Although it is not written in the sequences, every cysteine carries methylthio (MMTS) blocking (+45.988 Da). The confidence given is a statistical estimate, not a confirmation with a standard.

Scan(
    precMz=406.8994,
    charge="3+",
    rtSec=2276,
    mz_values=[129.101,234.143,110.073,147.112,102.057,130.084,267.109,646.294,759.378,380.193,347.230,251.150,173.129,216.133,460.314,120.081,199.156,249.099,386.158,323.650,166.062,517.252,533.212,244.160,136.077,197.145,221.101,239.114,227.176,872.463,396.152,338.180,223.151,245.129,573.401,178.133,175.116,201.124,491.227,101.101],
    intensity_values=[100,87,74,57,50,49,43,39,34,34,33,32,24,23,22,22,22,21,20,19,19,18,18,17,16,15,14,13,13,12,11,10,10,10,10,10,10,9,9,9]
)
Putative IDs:
* LHEHELLLSK (prob. 0.99)
Molecular formula: C55H91N15O16; Calculated monoisotopic mass: 1217.6768 Da; Precursor mass error: -0.4 ppm; Bonds covered: 8 of 9; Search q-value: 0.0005; Order not fixed by the main ion series: L1-H2
Assignments: {"110.073": "imm H", "129.101": "y1-H2O", "130.084": "y1-NH3", "147.112": "y1", "173.129": "LS-CO internal", "201.124": "LS internal", "216.133": "y2-H2O", "227.176": "LL internal", "234.143": "y2", "239.114": "HE-CO internal", "249.099": "HE-H2O internal", "251.150": "b2", "267.109": "HE internal", "323.650": "b5²⁺", "347.230": "y3", "380.193": "b3", "396.152": "EHE internal", "460.314": "y4", "517.252": "b4", "533.212": "HEHE internal", "573.401": "y5", "646.294": "b5", "759.378": "b6", "872.463": "b7"}

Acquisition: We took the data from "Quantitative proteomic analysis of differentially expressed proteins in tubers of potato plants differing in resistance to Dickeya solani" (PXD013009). Taxon: Solanum tuberosum. Lyophilized tuber tissue solubilized in ammonium bicarbonate/SDS, acetone precipitated, Lys-C and trypsin digested; nanoACQUITY BEH C18 nano-LC (5-35% acetonitrile, 180 min) coupled to Q Exactive, data-dependent MS/MS. Sample details: material: tuber tissue. Protein digestion was performed with trypsin. Acquisition was done on Q Exactive.